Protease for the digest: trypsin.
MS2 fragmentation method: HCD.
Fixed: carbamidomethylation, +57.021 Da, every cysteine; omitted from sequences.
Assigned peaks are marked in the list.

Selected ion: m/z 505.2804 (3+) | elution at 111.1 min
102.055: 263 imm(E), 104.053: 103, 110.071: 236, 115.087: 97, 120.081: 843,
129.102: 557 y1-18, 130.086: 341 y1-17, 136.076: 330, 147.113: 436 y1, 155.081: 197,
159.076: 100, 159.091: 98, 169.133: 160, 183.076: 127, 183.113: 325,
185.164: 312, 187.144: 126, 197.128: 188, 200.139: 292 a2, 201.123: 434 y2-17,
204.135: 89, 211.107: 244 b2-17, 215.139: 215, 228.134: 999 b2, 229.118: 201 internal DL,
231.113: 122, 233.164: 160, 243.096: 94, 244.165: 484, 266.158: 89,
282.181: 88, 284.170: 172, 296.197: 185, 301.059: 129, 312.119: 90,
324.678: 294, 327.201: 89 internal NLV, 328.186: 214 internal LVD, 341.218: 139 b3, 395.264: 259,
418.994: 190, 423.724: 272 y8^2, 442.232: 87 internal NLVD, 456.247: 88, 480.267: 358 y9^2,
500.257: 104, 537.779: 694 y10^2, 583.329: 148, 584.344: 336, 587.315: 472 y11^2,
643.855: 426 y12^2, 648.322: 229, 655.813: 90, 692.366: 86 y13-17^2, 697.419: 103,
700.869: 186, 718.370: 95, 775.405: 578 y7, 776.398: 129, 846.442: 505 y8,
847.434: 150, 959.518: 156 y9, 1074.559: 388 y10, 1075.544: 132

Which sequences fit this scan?
LNLVDLAGSERQAK (confidence 99%)

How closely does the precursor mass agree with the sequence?
The calculated m/z is 505.2826, so the error is -4.4 ppm.

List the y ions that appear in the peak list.
y1, y7, y8, y9, y10, y11 and y12.

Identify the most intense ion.
m/z 228.134 is labelled b2, which refers to the first 2 residues (LN), charge 1+.

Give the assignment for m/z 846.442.
m/z 846.442 is assigned as y8, that is, the last 8 residues (AGSERQAK), charge 1+.